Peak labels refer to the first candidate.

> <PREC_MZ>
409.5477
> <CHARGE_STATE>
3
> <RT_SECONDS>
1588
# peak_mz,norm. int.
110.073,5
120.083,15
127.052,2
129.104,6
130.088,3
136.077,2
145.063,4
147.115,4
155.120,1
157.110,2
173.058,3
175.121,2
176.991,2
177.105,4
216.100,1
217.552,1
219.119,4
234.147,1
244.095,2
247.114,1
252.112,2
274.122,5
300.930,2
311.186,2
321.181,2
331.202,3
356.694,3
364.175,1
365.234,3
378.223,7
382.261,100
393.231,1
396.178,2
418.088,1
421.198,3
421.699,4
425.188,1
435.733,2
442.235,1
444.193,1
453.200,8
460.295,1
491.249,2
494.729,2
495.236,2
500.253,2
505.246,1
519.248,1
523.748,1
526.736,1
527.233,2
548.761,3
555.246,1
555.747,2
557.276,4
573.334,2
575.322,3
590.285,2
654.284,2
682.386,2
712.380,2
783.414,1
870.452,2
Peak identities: 110.073 -> imm. H, 157.110 -> y1-H2O, 175.121 -> y1, 356.694 -> y6^2+, 435.733 -> y8^2+, 460.295 -> y4, 491.249 -> y9-H2O^2+, 500.253 -> y9^2+, 548.761 -> y10-NH3^2+, 557.276 -> y10^2+, 575.322 -> y5, 712.380 -> y6, 783.414 -> y7, 870.452 -> y8
Leading candidate: INESAHDATLR, probable, 90%
PTMs: none | Molecular formula: C50H83N17O19 | Theoretical neutral mass: 1225.6051 Da | Matched intensity: 13% | Bond coverage: 8 of 10 | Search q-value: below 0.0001 | Measured neutral mass: 1225.621 Da | Stretches of unproven order: A8-L10

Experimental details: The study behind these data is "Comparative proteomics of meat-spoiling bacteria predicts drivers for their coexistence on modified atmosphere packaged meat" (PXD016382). Conditions of this sample: material: bacterial cells; medium: meat simulation medium; time: exponential growth phase. The protease used was trypsin. For these measurements the instrument was Q Exactive HF-X and fragmentation was done by HCD.